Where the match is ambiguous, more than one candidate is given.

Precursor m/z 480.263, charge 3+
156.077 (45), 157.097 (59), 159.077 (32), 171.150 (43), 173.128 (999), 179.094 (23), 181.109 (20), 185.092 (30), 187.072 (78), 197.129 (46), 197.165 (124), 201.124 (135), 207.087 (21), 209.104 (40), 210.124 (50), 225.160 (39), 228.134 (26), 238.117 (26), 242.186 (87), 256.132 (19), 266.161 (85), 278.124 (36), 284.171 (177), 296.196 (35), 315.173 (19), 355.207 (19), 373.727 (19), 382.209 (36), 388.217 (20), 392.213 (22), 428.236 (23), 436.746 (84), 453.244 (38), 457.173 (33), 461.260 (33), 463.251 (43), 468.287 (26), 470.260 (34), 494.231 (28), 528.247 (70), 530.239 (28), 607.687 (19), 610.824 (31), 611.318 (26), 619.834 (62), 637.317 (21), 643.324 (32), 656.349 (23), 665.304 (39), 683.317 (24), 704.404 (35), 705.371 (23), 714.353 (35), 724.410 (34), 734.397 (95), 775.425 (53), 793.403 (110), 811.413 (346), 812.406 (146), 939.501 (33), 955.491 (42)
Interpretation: TVGEIKPALMDHK, 99%
Mods: none | Elemental formula: C63H107N17O19S | Bond coverage: 7 of 12 | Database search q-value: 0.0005
Identified fragments: internal-VG 157.097; internal-GE-CO 159.077; a2 173.128; internal-GE 187.072; b2 201.124; internal-IK 242.186; y2-H2O 266.161; y2 284.171; y8-H2O^2 461.260; y8^2 470.260; internal-PALMD 528.247; y4 530.239; y11-H2O^2 610.824; y11-NH3^2 611.318; y11^2 619.834; y5 643.324; internal-PALMDH 665.304; y6 714.353; y7-H2O 793.403; y7 811.413; y8 939.501

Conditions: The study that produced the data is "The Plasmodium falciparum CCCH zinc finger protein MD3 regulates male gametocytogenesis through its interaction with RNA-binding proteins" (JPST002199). Recorded for this sample: organism: Plasmodium falciparum. Peptides were generated by digestion with trypsin. The method of fragmentation was HCD.